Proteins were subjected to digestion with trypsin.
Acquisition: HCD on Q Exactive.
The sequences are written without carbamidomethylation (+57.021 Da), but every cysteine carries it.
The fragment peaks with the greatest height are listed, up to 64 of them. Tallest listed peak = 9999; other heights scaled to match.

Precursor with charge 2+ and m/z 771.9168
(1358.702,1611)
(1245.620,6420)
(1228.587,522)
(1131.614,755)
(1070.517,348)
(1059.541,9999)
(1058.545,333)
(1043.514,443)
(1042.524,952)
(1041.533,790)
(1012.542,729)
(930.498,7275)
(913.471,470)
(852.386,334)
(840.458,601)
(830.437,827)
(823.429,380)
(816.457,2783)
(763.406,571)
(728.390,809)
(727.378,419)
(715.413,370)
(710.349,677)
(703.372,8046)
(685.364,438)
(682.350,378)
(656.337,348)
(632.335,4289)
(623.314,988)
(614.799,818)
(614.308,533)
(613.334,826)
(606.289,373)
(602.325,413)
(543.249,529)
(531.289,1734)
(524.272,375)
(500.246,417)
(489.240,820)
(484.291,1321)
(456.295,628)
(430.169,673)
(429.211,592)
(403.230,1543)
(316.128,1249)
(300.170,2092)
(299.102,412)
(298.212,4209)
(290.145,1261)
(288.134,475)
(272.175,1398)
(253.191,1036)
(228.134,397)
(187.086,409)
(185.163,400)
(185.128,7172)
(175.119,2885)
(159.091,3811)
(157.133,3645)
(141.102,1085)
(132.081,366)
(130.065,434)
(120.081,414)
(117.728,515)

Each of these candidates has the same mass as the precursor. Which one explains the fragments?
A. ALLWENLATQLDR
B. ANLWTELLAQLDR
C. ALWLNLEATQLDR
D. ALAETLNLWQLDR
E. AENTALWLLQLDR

A: ALLWENLATQLDR. b and y ions matched: 19 for A, 7 for B, 12 for C, 8 for D and 5 for E.

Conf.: 99%
Fragment annotation:
a2 157.133
imm(W) 159.091
y1 175.119
b2 185.128
int(NL) 228.134
int(LW-CO) 272.175
int(WE-CO) 288.134
y2 290.145
b3 298.212
int(LW) 300.170
int(WE) 316.128
y3 403.230
int(LWE) 429.211
int(WEN) 430.169
a4 456.295
b4 484.291
y4 531.289
b5 613.334
y10-H2O^2+ 614.308
y10-NH3^2+ 614.799
y10^2+ 623.314
y5 632.335
y6-H2O 685.364
y6 703.372
b6-NH3 710.349
b6 727.378
parent-NH3^2+ 763.406
y7 816.457
b7-NH3 823.429
b7 840.458
y8-NH3 913.471
y8 930.498
b9 1012.542
y9-H2O 1041.533
y9-NH3 1042.524
y9 1059.541
y10-NH3 1228.587
y10 1245.620
y11 1358.702